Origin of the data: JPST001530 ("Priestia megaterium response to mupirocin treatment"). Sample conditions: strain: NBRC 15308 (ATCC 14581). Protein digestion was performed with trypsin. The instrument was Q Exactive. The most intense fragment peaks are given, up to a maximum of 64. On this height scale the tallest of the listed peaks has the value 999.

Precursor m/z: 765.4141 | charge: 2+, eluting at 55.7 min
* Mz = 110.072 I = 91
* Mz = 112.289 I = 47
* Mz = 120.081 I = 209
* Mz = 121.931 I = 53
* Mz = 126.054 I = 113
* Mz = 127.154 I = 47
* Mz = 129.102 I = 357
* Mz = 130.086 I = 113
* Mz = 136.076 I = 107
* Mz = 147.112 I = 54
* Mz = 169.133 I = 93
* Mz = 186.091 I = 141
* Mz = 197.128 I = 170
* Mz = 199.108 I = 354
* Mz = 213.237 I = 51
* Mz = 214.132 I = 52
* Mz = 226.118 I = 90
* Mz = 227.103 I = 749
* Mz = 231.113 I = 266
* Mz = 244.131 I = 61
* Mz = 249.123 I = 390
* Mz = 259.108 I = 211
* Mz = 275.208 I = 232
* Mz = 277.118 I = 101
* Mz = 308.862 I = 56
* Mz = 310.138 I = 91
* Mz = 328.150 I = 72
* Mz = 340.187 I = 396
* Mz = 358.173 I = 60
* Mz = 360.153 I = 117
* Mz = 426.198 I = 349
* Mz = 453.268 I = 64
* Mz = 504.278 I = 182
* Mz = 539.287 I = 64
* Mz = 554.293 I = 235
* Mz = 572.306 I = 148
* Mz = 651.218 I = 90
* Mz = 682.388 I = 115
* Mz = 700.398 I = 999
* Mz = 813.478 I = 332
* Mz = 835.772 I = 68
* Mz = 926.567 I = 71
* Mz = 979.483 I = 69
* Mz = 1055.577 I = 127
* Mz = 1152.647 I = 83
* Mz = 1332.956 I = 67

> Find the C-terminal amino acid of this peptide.
Lysine, K.

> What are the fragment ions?
147.11 y1 +K | 275.21 y2 +K | 504.28 y5 +GGD | 700.40 y7 +PV | 813.48 y8 +L | 926.57 y9 +I | 1152.65 y11 +PE | 277.12 b2 +EF | 129.10 y1-18 | 130.09 y1-17 | 682.39 y7-18 | 259.11 b2-18 | 360.15 b3-18 | 249.12 a2 | 169.13 PV-28 internal | 197.13 PV internal | 199.11 TP internal | 227.10 PE internal | 244.13 DK internal | 310.14 TPE-18 internal | 328.15 TPE internal | 340.19 PEI internal | 358.17 GGDK internal | 426.20 PVGGD internal | 453.27 PEIL internal | 554.29 PVGGDK internal | 120.08 immonium F

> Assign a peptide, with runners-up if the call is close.
EFTPEILPVGGDKK
Match probability: 0.99

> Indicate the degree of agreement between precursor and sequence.
Calculated m/z 765.4141 implies an error of 0.0 ppm.